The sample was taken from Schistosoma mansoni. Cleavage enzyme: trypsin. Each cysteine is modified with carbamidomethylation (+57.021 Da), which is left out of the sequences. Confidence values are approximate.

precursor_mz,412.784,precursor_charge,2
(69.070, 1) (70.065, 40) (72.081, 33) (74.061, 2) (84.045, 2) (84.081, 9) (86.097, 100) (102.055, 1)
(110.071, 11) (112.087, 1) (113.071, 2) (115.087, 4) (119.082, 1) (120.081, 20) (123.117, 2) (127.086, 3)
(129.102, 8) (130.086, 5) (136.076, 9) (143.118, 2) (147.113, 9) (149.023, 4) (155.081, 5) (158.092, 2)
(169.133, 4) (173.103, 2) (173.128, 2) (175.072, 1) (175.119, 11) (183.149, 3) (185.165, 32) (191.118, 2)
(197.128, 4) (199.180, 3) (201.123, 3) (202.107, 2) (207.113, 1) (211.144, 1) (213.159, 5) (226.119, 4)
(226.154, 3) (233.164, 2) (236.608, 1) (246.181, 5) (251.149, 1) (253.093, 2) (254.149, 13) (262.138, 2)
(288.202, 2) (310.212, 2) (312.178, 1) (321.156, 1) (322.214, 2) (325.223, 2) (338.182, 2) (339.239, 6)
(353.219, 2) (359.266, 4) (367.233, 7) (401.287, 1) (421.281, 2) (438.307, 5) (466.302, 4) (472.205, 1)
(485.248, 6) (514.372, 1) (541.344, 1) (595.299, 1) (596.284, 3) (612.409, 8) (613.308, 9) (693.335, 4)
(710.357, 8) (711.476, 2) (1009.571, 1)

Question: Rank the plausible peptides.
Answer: LVGPVLVK, probability 99%

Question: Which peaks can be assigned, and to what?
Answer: 70.065 [imm P], 72.081 [imm V], 84.081 [imm K-NH3], 86.097 [imm L/I], 127.086 [int GP-CO], 129.102 [y1-H2O], 130.086 [y1-NH3], 147.113 [y1], 155.081 [int GP], 169.133 [int PV-CO], 185.165 [a2], 197.128 [int PV], 213.159 [b2], 246.181 [y2], 254.149 [int VGP], 310.212 [int PVL], 339.239 [a4], 353.219 [int VGPV], 359.266 [y3], 367.233 [b4], 438.307 [a5], 466.302 [b5], 612.409 [y6], 711.476 [y7]

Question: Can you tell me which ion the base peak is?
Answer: You are looking at imm L/I at m/z 86.097, which corresponds to the immonium ion of leucine or isoleucine.

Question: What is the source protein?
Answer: Prefoldin subunit 6 (C4Q4W0), residues 58 to 65.

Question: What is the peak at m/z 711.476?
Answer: m/z 711.476 represents y7, namely the last 7 residues (VGPVLVK), charge 1+.

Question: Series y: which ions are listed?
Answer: y1, y2, y3, y6 and y7.